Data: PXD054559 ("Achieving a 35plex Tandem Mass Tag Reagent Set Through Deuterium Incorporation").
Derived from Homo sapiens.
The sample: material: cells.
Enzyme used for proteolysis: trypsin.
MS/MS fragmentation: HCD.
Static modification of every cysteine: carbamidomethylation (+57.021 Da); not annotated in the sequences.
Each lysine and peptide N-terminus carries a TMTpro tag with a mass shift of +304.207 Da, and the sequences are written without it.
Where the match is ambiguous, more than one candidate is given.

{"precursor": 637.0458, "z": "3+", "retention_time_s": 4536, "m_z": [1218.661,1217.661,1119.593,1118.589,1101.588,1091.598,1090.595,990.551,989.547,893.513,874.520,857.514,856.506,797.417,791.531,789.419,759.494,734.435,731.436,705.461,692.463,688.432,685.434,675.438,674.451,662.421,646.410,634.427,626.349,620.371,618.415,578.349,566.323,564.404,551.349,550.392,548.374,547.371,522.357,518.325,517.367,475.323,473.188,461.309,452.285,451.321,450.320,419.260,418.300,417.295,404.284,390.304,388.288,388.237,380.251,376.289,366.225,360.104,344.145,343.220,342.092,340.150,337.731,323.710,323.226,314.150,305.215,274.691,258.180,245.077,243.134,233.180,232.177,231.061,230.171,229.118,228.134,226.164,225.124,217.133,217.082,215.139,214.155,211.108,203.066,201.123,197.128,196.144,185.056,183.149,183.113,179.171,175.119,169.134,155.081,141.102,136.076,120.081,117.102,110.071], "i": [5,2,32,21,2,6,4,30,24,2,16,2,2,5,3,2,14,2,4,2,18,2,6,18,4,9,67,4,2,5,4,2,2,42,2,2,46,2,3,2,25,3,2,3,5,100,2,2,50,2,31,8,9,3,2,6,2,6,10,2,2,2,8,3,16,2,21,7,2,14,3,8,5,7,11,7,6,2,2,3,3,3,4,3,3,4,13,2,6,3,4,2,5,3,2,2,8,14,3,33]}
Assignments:
mz,ion
451.321,y1
646.410,b3
418.300,b1
564.404,y2
305.215,intact tag
692.463,y3
675.438,y3-NH3
874.520,b5
759.494,b4
390.304,a1
452.285,y5-H2O²⁺
674.451,y3-H2O
618.415,a3
1217.661,b8
856.506,b5-H2O
226.164,y1²⁺
Best match: IEVLDNTQQLK (confidence 0.95); else IVELDNTQQLK (confidence 0.05)
These differ by one swap of neighbours.
Mods: only the fixed ones
Formula: C72[13C]14H147N17[15N]4O26
Explained intensity: 39%
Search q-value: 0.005
Species: Homo sapiens
Neutral mass: 1908.116 Da
Order taken from the database: E2-V3, N6-Q8